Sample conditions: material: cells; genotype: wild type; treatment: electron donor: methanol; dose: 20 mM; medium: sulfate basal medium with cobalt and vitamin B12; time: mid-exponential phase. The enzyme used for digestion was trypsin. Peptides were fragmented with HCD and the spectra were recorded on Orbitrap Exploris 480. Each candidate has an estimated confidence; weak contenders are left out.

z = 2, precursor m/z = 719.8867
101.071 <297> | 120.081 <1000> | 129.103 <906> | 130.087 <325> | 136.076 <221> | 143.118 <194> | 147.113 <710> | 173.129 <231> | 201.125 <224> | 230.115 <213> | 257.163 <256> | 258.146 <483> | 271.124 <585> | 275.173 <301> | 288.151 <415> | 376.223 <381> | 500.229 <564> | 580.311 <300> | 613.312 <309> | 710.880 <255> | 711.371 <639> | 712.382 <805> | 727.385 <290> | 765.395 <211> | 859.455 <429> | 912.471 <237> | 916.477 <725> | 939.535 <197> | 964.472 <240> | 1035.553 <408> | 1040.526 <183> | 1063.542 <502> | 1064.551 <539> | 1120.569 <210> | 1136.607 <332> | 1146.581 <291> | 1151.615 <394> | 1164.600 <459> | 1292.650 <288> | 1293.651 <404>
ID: MRPDIVFGFTQK
ID confidence: very high
Mods: none | Elemental formula: C66H103N17O17S | Calculated monoisotopic mass: 1437.7439 Da | Precursor error: +10.4 ppm | Bond coverage: 9 of 11 | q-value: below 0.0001 | Protein: Ribonucleoside-diphosphate reductase (C3Y92_19175, A0A4P6HQG1) | Measured neutral mass: 1437.759 Da | Order taken from the database: M1-R2, P3-D4
Annotated peaks: 147.113 [y1 +K], 275.173 [y2 +Q], 376.223 [y3 +T], 580.311 [y5 +GF], 727.385 [y6 +F], 939.535 [y8 +IV], 1151.615 [y10 +PD], 288.151 [b2 +MR], 500.229 [b4 +PD], 613.312 [b5 +I], 712.382 [b6 +V], 859.455 [b7 +F], 916.477 [b8 +G], 1063.542 [b9 +F], 1164.600 [b10 +T], 1292.650 [b11 +Q], 129.103 [y1-18], 130.087 [y1-17], 257.163 [y2-18], 258.146 [y2-17], 271.124 [b2-17], 1146.581 [b10-18], 1035.553 [a9], 710.880 [precursor-18^2+], 711.371 [precursor-17^2+], 230.115 [int TQ], 101.071 [Q immonium], 120.081 [F immonium], 1064.551 [b9 isotope], 1293.651 [b11 isotope]